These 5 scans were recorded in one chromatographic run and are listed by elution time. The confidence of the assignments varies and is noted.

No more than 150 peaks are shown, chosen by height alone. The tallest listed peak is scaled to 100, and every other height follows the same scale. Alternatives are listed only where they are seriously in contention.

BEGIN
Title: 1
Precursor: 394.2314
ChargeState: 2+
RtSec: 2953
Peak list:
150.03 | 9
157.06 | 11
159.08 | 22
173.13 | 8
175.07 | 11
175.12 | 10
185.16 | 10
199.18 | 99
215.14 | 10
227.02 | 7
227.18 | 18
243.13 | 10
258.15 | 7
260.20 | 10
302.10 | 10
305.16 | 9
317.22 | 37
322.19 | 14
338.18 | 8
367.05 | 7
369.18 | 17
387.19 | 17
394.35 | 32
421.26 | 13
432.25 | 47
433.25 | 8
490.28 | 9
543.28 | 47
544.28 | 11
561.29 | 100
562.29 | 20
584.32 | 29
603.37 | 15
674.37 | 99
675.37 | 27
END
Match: LLEEVGK
Estimated confidence: very likely, 85%
Theoretical neutral mass: 786.4487 Da
Share of listed intensity explained: 61%
Protein: Signal recognition particle receptor FtsY (ftsY, A0A9D0YNW3)
Peak annotations: 199.18 [a2], 215.14 [int LE-CO], 227.18 [b2], 243.13 [int LE], 432.25 [y4], 433.25 [y4 iso1], 543.28 [y5-H2O], 544.28 [y5-H2O iso1], 561.29 [y5], 562.29 [y5 iso1], 674.37 [y6], 675.37 [y6 iso1]

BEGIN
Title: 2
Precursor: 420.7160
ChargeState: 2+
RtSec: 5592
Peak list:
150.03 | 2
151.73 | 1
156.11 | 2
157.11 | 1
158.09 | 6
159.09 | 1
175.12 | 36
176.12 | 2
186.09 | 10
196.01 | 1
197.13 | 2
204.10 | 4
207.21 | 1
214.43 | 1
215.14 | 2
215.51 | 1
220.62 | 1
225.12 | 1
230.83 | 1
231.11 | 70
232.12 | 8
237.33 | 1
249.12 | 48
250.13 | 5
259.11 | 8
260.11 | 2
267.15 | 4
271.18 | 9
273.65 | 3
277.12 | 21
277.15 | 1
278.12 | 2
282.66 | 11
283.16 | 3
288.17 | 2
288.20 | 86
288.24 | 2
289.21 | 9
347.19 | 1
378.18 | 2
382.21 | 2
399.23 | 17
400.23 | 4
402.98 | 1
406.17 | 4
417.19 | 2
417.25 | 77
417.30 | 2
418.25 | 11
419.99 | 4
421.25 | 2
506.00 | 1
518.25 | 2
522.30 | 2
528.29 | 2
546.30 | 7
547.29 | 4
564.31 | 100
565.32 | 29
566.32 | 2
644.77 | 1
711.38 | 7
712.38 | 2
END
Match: unidentified

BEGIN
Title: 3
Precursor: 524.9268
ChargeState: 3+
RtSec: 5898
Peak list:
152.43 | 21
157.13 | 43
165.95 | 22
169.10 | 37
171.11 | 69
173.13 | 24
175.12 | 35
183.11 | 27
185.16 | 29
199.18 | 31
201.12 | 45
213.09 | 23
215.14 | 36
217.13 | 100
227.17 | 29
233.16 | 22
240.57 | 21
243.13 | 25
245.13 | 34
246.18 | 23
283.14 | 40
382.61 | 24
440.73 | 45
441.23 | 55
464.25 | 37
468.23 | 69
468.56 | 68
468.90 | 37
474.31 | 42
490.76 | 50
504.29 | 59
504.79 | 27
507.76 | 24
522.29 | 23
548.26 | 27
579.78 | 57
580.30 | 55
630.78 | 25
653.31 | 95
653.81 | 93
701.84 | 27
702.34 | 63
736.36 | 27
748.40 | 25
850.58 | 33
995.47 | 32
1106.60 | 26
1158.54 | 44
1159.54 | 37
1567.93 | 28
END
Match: no reliable match

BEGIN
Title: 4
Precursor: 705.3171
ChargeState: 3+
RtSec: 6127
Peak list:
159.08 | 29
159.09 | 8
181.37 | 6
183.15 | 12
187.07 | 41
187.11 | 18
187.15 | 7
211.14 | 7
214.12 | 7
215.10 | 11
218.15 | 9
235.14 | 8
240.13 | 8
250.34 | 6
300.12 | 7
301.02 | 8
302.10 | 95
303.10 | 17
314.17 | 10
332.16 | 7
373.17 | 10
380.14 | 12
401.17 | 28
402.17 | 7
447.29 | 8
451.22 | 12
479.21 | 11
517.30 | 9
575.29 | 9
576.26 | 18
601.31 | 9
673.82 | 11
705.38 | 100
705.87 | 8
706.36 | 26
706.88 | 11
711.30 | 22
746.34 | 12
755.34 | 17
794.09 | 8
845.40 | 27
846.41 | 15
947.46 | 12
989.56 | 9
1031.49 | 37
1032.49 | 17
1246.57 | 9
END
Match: unidentified

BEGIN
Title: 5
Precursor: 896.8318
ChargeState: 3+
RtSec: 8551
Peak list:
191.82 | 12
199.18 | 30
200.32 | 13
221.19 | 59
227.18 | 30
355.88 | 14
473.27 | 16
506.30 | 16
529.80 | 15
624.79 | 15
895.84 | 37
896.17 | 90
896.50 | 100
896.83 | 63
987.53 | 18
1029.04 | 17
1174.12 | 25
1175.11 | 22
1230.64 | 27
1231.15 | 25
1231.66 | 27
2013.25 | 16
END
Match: not identified

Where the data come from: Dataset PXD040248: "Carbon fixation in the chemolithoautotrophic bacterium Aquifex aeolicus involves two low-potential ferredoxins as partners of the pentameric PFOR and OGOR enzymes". This one is from Aquifex aeolicus. Conditions of this sample: strain: VF5; material: cells; medium: SME mineral medium with H2/CO2 and thiosulfate; time: late exponential phase; extract: soluble fraction. enzyme=trypsin. Mass spectrometer Q Exactive, fragmentation HCD.